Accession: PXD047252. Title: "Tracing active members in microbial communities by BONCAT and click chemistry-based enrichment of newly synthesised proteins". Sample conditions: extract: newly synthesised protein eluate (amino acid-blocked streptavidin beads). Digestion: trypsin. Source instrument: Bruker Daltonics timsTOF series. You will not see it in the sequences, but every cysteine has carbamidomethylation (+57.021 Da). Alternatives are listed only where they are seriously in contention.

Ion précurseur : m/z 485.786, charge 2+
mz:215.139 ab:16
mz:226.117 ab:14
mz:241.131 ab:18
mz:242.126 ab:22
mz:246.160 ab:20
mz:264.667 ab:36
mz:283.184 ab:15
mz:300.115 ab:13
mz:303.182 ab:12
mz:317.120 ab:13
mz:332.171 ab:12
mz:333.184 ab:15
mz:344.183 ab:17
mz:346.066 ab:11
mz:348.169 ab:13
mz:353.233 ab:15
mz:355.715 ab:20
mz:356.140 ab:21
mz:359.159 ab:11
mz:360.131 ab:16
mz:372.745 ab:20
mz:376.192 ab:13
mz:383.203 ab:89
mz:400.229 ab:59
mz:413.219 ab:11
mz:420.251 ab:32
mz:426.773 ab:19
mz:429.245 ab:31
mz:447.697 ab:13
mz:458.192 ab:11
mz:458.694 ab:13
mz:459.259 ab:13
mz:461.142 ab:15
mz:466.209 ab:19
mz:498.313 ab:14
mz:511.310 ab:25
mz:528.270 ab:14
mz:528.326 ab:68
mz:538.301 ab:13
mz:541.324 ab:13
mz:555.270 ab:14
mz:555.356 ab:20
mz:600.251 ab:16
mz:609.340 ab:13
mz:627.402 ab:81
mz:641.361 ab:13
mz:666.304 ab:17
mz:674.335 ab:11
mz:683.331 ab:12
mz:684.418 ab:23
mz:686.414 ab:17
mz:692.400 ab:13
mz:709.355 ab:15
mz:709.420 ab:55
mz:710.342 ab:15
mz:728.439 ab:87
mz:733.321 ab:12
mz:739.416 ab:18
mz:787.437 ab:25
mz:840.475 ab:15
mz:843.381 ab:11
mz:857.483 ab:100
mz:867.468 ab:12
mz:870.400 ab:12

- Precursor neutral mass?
  The neutral mass is 969.557 Da, from (m/z − 1.00728) × 2.

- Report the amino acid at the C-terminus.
  R = arginine.

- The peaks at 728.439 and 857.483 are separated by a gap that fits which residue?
  Observed 129.044, residue mass 129.043, matched to glutamate (E).

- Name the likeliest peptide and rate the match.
  LETVKPQR (confident)

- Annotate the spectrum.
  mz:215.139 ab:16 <a_2>
mz:226.117 ab:14 <int(PQ)>
mz:241.131 ab:18 <?>
mz:242.126 ab:22 <?>
mz:246.160 ab:20 <?>
mz:264.667 ab:36 <y_4^2+>
mz:283.184 ab:15 <?>
mz:300.115 ab:13 <?>
mz:303.182 ab:12 <y_2>
mz:317.120 ab:13 <?>
mz:332.171 ab:12 <?>
mz:333.184 ab:15 <?>
mz:344.183 ab:17 <b_3>
mz:346.066 ab:11 <?>
mz:348.169 ab:13 <?>
mz:353.233 ab:15 <?>
mz:355.715 ab:20 <y_6-H2O^2+>
mz:356.140 ab:21 <?>
mz:359.159 ab:11 <?>
mz:360.131 ab:16 <?>
mz:372.745 ab:20 <?>
mz:376.192 ab:13 <?>
mz:383.203 ab:89 <y_3-NH3>
mz:400.229 ab:59 <y_3>
mz:413.219 ab:11 <?>
mz:420.251 ab:32 <?>
mz:426.773 ab:19 <?>
mz:429.245 ab:31 <y_7^2+>
mz:447.697 ab:13 <?>
mz:458.192 ab:11 <?>
mz:458.694 ab:13 <?>
mz:459.259 ab:13 <?>
mz:461.142 ab:15 <?>
mz:466.209 ab:19 <?>
mz:498.313 ab:14 <?>
mz:511.310 ab:25 <?>
mz:528.270 ab:14 <?>
mz:528.326 ab:68 <y_4>
mz:538.301 ab:13 <?>
mz:541.324 ab:13 <?>
mz:555.270 ab:14 <?>
mz:555.356 ab:20 <?>
mz:600.251 ab:16 <?>
mz:609.340 ab:13 <?>
mz:627.402 ab:81 <y_5>
mz:641.361 ab:13 <?>
mz:666.304 ab:17 <?>
mz:674.335 ab:11 <?>
mz:683.331 ab:12 <?>
mz:684.418 ab:23 <?>
mz:686.414 ab:17 <?>
mz:692.400 ab:13 <?>
mz:709.355 ab:15 <?>
mz:709.420 ab:55 <?>
mz:710.342 ab:15 <?>
mz:728.439 ab:87 <y_6>
mz:733.321 ab:12 <?>
mz:739.416 ab:18 <?>
mz:787.437 ab:25 <?>
mz:840.475 ab:15 <?>
mz:843.381 ab:11 <?>
mz:857.483 ab:100 <y_7>
mz:867.468 ab:12 <?>
mz:870.400 ab:12 <?>

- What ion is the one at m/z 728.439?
  The ion observed at m/z 728.439 is y_6. It represents the last 6 residues (TVKPQR), charge 1+.

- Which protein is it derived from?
  Leucine-specific-binding protein (livK, P04816, Escherichia coli), residues 156 to 163.

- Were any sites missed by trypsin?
  No missed cleavages.